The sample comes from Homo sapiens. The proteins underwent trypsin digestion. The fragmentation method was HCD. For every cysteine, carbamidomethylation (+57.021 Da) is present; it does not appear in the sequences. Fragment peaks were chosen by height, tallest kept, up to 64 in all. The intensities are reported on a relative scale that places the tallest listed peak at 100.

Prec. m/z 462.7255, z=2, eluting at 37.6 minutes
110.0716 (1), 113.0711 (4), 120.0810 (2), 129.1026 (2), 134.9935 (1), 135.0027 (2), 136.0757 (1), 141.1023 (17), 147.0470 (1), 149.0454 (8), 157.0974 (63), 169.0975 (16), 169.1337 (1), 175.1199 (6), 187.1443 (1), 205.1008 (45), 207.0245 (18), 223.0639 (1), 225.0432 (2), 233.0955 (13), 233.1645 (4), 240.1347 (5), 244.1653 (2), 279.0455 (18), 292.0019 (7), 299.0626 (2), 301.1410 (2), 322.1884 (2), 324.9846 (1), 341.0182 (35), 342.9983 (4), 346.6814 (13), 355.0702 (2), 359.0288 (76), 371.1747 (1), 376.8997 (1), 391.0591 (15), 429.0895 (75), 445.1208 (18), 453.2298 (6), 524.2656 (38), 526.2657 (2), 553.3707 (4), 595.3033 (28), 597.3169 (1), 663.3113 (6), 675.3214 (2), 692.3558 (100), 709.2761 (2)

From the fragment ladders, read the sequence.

The precursor sits at m/z 462.7255 with charge 2+, so the neutral mass is 923.436 Da.

The y series goes from the C-terminus, and its starting value is water plus a proton (19.018):
y1 175.1199: +156.1021 = R
y2 322.1884: +147.0685 = F
y3 453.2298: +131.0414 = M
y4 524.2656: +71.0358 = A
y5 595.3033: +71.0377 = A
y6 692.3558: +97.0525 = P
Whole peptide (MH+) minus the last y ion: 232.09 = perhaps M + T (order unknown)

Partial sequence: (232.09 Da)PAAMFR.

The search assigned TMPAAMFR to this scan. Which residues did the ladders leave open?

Gap 232.09 -> TM (232.088)
Calculated mass 923.436 Da; observed 923.436 Da.

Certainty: secure
Interpreted peaks: y1 = 175.1199, y2 = 322.1884, y3 = 453.2298, y4 = 524.2656, y5 = 595.3033, y6 = 692.3558, y6^2 = 346.6814, b2 = 233.0955, a2 = 205.1008, int PAA = 240.1347, int MPAA = 371.1747, imm. F = 120.0810